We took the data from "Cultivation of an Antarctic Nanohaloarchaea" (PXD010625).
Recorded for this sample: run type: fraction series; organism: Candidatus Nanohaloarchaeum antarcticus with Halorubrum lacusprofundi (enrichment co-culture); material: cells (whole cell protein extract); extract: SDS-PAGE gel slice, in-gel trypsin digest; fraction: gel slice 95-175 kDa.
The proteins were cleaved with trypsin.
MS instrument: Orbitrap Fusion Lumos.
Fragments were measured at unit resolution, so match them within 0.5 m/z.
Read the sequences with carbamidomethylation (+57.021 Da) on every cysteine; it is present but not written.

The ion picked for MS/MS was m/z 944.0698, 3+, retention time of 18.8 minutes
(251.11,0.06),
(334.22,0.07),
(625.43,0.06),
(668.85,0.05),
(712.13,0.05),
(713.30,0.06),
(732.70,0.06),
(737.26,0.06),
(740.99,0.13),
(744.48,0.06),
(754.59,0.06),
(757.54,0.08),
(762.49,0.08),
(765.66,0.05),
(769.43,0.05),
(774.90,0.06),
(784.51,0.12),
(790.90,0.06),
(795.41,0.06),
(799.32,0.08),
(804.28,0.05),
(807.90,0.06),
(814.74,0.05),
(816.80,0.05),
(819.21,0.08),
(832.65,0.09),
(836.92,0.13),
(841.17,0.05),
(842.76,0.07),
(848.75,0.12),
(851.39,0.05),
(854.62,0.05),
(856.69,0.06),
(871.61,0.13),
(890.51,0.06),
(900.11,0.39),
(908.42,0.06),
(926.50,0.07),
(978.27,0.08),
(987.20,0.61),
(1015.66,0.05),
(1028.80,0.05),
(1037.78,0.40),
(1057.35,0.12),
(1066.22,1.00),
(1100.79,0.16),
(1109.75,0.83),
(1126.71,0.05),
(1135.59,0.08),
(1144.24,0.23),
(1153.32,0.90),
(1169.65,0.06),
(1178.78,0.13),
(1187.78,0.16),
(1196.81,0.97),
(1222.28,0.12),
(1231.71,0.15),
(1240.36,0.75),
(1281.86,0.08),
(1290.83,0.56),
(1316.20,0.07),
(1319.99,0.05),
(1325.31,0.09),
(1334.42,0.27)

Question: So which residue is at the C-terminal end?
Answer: R = arginine.

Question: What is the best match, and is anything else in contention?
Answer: YSTSSSSGTSSGSSSGSSGGSSGSSGGSTRPR (0.99)

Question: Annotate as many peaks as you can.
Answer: 251.11 [b2], 334.22 [b3-H2O], 625.43 [y14++], 668.85 [y15++], 713.30 [y7-NH3], 740.99 [y17++], 784.51 [y18++], 799.32 [y8-H2O], 848.75 [b20++], 871.61 [y20++], 900.11 [y21++], 926.50 [b22-H2O++], 978.27 [y23-H2O++ or y23-NH3++], 987.20 [y23++], 1037.78 [y24++], 1057.35 [y25-H2O++ or y25-NH3++], 1066.22 [y25++], 1100.79 [y26-H2O++ or y26-NH3++], 1109.75 [y26++], 1135.59 [y12], 1144.24 [y27-H2O++], 1153.32 [y27++], 1187.78 [y28-H2O++], 1196.81 [y28++], 1240.36 [y29++], 1281.86 [y30-H2O++ or y30-NH3++], 1290.83 [y30++], 1325.31 [y31-H2O++], 1334.42 [y31++]

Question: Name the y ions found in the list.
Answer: y12, y14, y15, y17, y18, y20, y21, y23, y24, y25, y26, y27, y28, y29, y30 and y31.

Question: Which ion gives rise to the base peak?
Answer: m/z 1066.22 = y25++; the last 25 residues (GTSSGSSSGSSGGSSGSSGGSTRPR), charge 2+.

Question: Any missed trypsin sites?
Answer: No, none.

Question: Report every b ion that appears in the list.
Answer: b2 and b20.